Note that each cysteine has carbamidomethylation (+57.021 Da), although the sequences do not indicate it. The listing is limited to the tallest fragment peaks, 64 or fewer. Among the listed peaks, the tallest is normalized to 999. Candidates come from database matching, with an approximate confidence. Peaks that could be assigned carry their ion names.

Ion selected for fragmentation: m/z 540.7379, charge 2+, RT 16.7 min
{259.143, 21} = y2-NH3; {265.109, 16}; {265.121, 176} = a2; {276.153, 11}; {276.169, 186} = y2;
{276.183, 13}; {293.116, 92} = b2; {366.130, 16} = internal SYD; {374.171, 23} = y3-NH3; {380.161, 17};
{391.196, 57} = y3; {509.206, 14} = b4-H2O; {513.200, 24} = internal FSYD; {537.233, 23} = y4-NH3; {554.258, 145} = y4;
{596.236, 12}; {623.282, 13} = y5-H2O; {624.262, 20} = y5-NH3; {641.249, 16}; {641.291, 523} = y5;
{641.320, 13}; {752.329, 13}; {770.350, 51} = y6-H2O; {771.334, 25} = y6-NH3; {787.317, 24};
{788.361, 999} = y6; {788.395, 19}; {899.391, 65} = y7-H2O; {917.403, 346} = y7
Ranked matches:
* YEFSYDTR (0.99)
Mods: none
Elemental formula: C49H65N11O17
Calculated mass: 1079.4560 Da
Bond coverage: 6 of 7
Taxon: Plasmodium berghei
Stretches of unproven order: T7-R8

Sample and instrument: The protease used was trypsin. The instrument used was timsTOF Pro.